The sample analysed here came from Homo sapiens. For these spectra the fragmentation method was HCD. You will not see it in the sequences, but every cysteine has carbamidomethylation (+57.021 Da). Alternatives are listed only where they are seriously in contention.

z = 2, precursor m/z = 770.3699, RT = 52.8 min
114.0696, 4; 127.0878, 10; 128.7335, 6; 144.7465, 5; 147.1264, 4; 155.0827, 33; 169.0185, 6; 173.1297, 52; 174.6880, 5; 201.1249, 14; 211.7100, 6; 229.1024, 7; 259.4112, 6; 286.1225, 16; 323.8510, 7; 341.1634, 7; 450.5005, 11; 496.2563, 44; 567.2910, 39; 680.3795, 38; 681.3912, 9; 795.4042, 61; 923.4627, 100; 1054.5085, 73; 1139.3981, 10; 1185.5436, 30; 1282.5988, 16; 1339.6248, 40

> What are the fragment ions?
923.46 is y(8); 1054.51 is y(9); 795.40 is y(7); 173.13 is a(2); 496.26 is y(4); 1339.62 is y(12); 567.29 is y(5); 680.38 is y(6); 155.08 is internal GP; 1185.54 is y(10); 286.12 is internal GPM; 1282.60 is y(11); 201.12 is b(2); 127.09 is internal GP-CO; 229.10 is internal PM

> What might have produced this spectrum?
SIGPMMQDLAGTYR
Est. probability: 99%
Lower-ranked matches: none in contention

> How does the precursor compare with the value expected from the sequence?
Compared with the calculated m/z (770.3683), the error amounts to +2.0 ppm.